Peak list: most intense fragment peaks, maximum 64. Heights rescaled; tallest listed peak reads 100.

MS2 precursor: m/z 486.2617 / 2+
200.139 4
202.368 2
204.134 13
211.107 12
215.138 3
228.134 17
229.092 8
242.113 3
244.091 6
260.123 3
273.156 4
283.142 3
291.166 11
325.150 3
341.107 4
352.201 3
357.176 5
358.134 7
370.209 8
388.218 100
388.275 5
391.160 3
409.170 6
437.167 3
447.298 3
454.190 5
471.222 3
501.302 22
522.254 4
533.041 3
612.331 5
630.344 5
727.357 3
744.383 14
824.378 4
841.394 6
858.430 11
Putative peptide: LNNELPSGK (99%)
Molecular formula: C41H70N12O15; Theoretical neutral mass: 970.5084 Da; Backbone bonds with an ion: 7 of 8; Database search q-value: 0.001; Protein match: Phycobiliprotein ApcE (apcE, O68973); Protein positions: 511-519; Precursor neutral mass: 970.509 Da; Residues the ladder does not order: G8-K9
What each peak is: a2 = 200.139, y2 = 204.134, b2-17 = 211.107, b2 = 228.134, int NN = 229.092, int PSG = 242.113, int NE = 244.091, y3-18 = 273.156, y3 = 291.166, b3-17 = 325.150, int NEL = 357.176, int NNE = 358.134, y4-18 = 370.209, y4 = 388.218, b4-17 = 454.190, b4 = 471.222, y5 = 501.302, y6-18 = 612.331, y6 = 630.344, y7-17 = 727.357, y7 = 744.383, y8 = 858.430

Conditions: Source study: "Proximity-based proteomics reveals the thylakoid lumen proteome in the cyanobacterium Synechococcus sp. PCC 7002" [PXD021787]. Species listed for the study: Synechococcus sp. and Picosynechococcus sp. PCC 7002. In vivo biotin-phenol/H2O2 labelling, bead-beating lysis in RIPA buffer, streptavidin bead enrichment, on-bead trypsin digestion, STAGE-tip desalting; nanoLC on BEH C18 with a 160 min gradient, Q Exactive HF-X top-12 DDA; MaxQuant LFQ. Sample conditions: strain: PCC 7002; material: cells; medium: A+ medium, 37 °C, continuous light; treatment: biotin-phenol 2.5 mM 30 min then H2O2 10 mM 1 min (APEX2 labelling); extract: streptavidin enrichment of biotinylated proteins, on-bead trypsin digest. Proteins were proteolysed with trypsin. For these measurements the instrument was Q Exactive HF-X. These are deconvoluted peaks, so an ion of higher charge, the precursor included, can appear at its 1+ m/z.